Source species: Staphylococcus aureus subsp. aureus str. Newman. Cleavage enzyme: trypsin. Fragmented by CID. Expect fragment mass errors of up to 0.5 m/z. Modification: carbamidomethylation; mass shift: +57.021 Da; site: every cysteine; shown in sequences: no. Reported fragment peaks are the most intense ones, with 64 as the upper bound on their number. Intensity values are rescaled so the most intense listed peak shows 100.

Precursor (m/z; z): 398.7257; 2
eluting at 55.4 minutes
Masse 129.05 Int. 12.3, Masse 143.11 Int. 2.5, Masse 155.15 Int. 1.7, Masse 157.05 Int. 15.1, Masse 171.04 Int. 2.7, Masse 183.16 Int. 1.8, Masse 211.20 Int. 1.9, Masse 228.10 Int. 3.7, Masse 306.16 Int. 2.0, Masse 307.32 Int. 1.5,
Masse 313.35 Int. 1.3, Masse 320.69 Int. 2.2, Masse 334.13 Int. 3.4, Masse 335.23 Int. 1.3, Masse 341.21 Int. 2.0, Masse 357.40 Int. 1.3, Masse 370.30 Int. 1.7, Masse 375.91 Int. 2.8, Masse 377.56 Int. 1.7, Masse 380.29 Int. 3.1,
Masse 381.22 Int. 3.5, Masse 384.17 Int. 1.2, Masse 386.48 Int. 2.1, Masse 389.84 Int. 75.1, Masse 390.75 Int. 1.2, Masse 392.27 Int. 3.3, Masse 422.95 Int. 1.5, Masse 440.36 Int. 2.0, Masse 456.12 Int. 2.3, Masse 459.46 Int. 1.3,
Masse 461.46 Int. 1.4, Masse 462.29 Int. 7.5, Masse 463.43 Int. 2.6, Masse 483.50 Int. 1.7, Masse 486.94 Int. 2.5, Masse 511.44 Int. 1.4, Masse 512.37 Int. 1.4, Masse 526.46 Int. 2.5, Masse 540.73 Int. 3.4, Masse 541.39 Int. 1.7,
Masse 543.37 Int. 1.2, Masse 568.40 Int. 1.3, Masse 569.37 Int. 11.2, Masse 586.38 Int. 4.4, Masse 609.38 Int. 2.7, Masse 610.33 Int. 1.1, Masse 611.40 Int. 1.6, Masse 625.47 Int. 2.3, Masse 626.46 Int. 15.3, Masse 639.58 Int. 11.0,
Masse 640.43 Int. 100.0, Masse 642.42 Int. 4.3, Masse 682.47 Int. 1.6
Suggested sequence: GVAEWVK(+8)
Chance of being right: 99%
Modifications: a heavy SILAC label on K7
Molecular formula: C31[13C]6H57N7[15N]2O10
Calculated monoisotopic mass: 795.4370 Da
Precursor error: -0.2 ppm
Matched intensity: 65%
Bond coverage: 3 of 6
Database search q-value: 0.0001
Residues whose order the peaks leave open: G1-V2, E4-V6
Peak identities:
569.37: y4
640.43: y5 +A
320.69: y5 2+
157.05: b2 +GV
228.10: b3 +A
642.42: b6 +EWV
129.05: a2
389.84: parent-H2O 2+